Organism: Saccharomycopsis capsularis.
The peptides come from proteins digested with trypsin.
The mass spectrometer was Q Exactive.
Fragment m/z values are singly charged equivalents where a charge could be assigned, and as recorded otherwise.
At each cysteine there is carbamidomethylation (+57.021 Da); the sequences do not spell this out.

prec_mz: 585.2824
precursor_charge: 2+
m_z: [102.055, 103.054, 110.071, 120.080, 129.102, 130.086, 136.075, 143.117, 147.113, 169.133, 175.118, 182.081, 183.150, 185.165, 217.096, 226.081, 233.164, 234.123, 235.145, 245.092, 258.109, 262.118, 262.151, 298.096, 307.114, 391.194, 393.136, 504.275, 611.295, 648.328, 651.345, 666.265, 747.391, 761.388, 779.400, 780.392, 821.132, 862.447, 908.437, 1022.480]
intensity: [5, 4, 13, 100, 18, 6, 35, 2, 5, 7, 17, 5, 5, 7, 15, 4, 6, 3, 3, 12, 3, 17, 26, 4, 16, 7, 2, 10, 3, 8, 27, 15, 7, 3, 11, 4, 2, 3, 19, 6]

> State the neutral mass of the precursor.
1168.550 Da = 2 × (m/z − 1.00728).

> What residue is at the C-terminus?
Arginine, i.e. R.

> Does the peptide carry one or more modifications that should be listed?
Nope.

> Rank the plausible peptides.
FNEQFIESR (99%)

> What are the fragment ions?
120.080 is imm. F | 651.345 is y5 | 262.151 is y2 | 908.437 is y7 | 175.118 is y1 | 262.118 is b2 | 245.092 is b2-NH3 | 779.400 is y6 | 504.275 is y4 | 391.194 is y3 | 1022.480 is y8 | 102.055 is imm. E | 258.109 is EQ internal | 761.388 is y6-H2O | 234.123 is a2

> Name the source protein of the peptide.
Sorting nexin 1 (DASC09_011660, A0AAV5QGV7, Saccharomycopsis crataegensis), residues 444 to 452.

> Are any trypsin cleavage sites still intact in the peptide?
Count: 0.

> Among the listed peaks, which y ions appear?
y1, y2, y3, y4, y5, y6, y7 and y8.